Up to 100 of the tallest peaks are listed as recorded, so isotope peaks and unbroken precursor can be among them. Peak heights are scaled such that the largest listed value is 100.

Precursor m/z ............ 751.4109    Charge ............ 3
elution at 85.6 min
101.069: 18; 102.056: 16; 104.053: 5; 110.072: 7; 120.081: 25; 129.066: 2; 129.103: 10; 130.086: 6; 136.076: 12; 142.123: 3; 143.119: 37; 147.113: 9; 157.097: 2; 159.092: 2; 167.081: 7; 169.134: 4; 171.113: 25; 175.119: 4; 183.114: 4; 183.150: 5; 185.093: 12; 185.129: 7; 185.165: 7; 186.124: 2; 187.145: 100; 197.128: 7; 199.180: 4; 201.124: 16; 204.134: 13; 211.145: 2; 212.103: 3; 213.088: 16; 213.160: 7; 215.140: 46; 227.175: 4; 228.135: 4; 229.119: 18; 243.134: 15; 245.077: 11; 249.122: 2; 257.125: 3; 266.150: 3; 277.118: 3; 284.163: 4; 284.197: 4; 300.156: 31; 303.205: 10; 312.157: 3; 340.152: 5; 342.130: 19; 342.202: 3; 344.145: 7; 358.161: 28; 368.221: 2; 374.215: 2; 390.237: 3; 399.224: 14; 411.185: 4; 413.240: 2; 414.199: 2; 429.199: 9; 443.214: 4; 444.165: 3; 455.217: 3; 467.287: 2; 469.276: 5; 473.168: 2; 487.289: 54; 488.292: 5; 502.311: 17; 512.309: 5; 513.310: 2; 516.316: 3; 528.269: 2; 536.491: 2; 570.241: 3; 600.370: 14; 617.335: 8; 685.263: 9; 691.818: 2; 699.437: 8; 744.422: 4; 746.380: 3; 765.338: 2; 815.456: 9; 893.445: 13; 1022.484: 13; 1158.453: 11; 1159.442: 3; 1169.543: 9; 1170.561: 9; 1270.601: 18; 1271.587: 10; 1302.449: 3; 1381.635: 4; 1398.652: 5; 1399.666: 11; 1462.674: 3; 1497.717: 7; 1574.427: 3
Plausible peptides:
1. GLEVLIMPDEIDDIVIPSVGK, 99%
PTMs: none
Share of listed intensity explained: 37%
Bond coverage: 11 of 20
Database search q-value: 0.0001
Protein match: Chaperone protein HtpG (htpG, A0AA87NRT2)
Measured neutral mass: 2251.211 Da
Order not fixed by the main ion series: G1-L2, I6-I14
Assigned peaks:
| m/z | ion |
|---|---|
| 102.056 | imm(E) |
| 104.053 | imm(M) |
| 129.103 | y1-H2O |
| 130.086 | y1-NH3 |
| 143.119 | a2 |
| 147.113 | y1 |
| 171.113 | b2 |
| 186.124 | y2-H2O |
| 204.134 | y2 |
| 266.150 | internal PSV-H2O |
| 284.163 | internal PSV |
| 300.156 | b3 |
| 303.205 | y3 |
| 340.152 | internal DEI-H2O |
| 342.130 | internal PDE |
| 342.202 | internal LEV |
| 344.145 | internal IDD |
| 358.161 | internal DEI |
| 390.237 | y4 |
| 399.224 | b4 |
| 443.214 | internal DDIV |
| 455.217 | internal PDEI |
| 469.276 | y5-H2O |
| 473.168 | internal MPDE |
| 487.289 | y5 |
| 488.292 | y5 13C |
| 512.309 | b5 |
| 513.310 | b5 13C |
| 570.241 | internal PDEID |
| 600.370 | y6 |
| 699.437 | y7 |
Likely also present: TLLEDIAVQTFEFEDAQRK, 3+, precursor 751.72. Ions: b2 215.140, y4 502.311, y5 617.335, y6 746.380, y7 893.445, y10 1270.601

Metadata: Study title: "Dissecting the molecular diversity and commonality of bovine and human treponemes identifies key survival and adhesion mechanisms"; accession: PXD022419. Recorded for this sample: material: cell pellet. Proteolytic enzyme: trypsin. Measured on Q Exactive.